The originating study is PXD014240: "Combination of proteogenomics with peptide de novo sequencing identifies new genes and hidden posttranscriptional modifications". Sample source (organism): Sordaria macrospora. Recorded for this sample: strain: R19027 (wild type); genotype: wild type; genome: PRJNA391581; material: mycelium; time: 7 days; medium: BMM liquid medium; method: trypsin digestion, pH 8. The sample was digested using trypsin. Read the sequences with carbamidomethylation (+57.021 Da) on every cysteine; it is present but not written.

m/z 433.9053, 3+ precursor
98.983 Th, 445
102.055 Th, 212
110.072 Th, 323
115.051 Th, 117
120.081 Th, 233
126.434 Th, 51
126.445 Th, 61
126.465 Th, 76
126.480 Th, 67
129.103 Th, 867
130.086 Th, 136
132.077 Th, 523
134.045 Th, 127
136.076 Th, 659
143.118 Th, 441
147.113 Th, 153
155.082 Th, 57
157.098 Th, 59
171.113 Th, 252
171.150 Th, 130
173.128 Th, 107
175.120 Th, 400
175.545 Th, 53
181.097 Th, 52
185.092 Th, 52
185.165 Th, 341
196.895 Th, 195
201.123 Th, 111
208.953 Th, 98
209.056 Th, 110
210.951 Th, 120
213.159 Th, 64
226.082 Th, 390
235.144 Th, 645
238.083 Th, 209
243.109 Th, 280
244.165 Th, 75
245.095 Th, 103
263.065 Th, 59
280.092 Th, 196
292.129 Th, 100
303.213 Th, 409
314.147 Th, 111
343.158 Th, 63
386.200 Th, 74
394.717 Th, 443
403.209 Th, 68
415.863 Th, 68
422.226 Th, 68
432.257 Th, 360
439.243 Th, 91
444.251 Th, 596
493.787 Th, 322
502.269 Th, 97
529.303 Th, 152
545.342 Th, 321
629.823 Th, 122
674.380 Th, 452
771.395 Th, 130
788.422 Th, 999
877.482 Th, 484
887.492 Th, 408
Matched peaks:
mz,ion
175.120,y1
303.213,y2
432.257,y3
545.342,y4
674.380,y5
788.422,y6
394.717,y6²⁺
887.492,y7
444.251,y7²⁺
493.787,y8²⁺
529.303,y9²⁺
243.109,b2
314.147,b3
771.395,y6-NH3
386.200,y6-NH3²⁺
226.082,b2-NH3
143.118,internal AV-CO
171.113,internal AV
102.055,immonium E
Suggested sequence: NQAVVNEIEKR
Estimated confidence: confident, 99%
Modified residues: none
Chemical formula: C54H94N18O19
Calculated monoisotopic mass: 1298.6943 Da
Precursor mass error: -0.1 ppm
Explained intensity: 46%
Bonds covered: 9 of 10
Protein match: ATP synthase subunit d, mitochondrial (SMACR_01321, A0A8S8ZZT6)
Taxon: Sordaria macrospora
Measured neutral mass: 1298.694 Da